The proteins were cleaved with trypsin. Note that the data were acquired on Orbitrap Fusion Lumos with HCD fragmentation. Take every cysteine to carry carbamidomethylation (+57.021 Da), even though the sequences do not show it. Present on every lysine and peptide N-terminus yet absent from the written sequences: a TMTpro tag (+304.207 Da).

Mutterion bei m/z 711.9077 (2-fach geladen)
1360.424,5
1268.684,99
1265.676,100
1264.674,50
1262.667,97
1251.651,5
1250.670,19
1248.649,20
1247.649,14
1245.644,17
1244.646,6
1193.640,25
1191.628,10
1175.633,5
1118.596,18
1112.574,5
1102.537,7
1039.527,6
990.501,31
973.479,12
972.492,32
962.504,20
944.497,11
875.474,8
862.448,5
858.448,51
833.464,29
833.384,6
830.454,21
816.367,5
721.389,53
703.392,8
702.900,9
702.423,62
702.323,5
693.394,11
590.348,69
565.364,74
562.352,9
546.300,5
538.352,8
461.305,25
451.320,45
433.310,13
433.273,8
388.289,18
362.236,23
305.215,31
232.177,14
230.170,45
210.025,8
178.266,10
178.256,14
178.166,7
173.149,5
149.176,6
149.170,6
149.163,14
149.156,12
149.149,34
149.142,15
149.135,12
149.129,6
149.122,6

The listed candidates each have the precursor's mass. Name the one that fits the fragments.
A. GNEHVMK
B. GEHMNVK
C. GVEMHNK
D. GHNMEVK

GVEMHNK, labeled C.

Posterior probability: 99%
Fragment assignments:
305.215 → cleaved tag
362.236 → b1
433.310 → a2
451.320 → y1
461.305 → b2
562.352 → a3
565.364 → y2
590.348 → b3
693.394 → a4
702.423 → y3
702.900 → p-H2O^2
703.392 → p-NH3^2
721.389 → b4
830.454 → a5
833.464 → y4
858.448 → b5
944.497 → y5-H2O
962.504 → y5
972.492 → b6